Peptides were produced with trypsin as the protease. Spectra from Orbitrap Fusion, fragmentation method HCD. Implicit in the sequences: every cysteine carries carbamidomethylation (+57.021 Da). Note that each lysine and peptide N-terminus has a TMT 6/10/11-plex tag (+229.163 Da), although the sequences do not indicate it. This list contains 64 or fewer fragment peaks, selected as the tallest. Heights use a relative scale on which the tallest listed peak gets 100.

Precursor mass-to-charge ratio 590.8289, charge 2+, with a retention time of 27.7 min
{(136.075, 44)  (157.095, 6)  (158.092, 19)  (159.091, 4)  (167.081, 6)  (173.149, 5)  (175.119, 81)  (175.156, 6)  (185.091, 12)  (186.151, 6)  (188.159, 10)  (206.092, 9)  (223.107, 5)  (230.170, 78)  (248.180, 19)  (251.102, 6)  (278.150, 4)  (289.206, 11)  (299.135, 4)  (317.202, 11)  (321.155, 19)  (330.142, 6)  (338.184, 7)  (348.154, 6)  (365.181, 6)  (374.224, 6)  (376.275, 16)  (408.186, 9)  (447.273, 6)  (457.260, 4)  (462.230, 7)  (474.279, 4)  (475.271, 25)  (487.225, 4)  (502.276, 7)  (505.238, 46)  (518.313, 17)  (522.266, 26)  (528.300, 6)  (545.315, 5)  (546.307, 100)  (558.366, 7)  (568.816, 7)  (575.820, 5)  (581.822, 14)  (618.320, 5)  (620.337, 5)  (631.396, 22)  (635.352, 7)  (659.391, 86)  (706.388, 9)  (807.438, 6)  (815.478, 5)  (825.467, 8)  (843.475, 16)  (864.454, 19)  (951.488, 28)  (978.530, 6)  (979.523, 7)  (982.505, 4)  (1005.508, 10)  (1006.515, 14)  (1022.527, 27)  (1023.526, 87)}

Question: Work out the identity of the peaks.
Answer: 175.119 y(1) +R; 338.184 y(2) +Y; 522.266 y(4) +PS; 635.352 y(5) +L; 706.388 y(6) +A; 807.438 y(7) +T; 864.454 y(8) +G; 317.202 b(1) +S; 374.224 b(2) +G; 475.271 b(3) +T; 546.307 b(4) +A; 659.391 b(5) +L; 843.475 b(7) +PS; 158.092 y(1)-NH3; 321.155 y(2)-NH3; 408.186 y(3)-NH3; 505.238 y(4)-NH3; 618.320 y(5)-NH3; 457.260 b(3)-H2O; 528.300 b(4)-H2O; 825.467 b(7)-H2O; 289.206 a(1); 447.273 a(3); 518.313 a(4); 631.396 a(5); 815.478 a(7); 581.822 parent-H2O(2+); 157.095 int PS-CO; 167.081 int PS-H2O; 185.091 int PS; 223.107 int SY-CO; 251.102 int SY; 330.142 int PSY-H2O; 348.154 int PSY; 136.075 immonium Y; 230.170 intact tag

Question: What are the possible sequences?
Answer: SGTALPSYR
Confidence: near certain, 99%
Could also be: none close

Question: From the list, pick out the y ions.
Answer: y1, y2, y4, y5, y6, y7 and y8.